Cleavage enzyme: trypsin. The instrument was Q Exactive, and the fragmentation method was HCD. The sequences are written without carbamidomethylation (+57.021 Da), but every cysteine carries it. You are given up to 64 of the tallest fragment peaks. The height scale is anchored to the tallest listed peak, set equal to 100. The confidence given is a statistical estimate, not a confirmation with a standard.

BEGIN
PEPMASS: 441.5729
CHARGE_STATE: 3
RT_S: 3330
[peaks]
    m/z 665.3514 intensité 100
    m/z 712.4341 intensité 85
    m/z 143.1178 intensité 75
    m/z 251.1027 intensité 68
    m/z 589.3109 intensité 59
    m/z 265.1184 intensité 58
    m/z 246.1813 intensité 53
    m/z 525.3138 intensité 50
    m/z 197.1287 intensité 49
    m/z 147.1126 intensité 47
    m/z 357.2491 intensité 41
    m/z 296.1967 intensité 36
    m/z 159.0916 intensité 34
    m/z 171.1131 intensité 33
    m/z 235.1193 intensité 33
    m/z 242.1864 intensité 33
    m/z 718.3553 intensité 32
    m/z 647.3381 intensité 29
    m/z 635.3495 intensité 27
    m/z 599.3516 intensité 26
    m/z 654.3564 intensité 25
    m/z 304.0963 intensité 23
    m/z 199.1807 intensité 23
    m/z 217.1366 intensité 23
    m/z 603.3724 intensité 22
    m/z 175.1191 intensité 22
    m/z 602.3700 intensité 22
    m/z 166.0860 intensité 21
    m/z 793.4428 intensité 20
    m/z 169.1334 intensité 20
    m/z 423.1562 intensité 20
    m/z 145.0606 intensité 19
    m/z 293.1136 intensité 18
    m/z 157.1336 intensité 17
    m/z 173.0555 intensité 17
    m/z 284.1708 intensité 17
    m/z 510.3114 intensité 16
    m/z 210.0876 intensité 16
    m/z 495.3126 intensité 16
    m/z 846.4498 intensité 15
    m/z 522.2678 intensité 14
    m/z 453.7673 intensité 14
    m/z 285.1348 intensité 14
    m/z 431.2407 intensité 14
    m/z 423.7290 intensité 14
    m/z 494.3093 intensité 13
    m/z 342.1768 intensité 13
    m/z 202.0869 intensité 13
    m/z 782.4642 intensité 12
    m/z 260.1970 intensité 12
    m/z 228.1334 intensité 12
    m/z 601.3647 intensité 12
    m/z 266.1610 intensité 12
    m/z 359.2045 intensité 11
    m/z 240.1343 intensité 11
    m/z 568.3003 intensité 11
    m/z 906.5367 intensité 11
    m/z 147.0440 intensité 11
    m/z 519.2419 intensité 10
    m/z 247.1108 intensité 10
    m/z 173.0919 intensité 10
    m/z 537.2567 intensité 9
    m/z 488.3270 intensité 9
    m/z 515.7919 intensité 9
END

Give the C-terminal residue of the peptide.
Lysine, i.e. K.

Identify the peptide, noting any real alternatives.
#1 SGGSQLKSFGQVK	very high, 99%

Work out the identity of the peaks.
mz,ion
665.3514,y6
246.1813,y2
147.1126,y1
793.4428,y7
145.0606,b2
453.7673,y8^2+
906.5367,y8

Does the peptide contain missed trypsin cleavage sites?
1 in total, after K7.

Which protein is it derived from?
Seminal vesicle secretory protein 2 (Svs2, P22006), residues 125 to 137 (other genes whose proteins hold it: 2).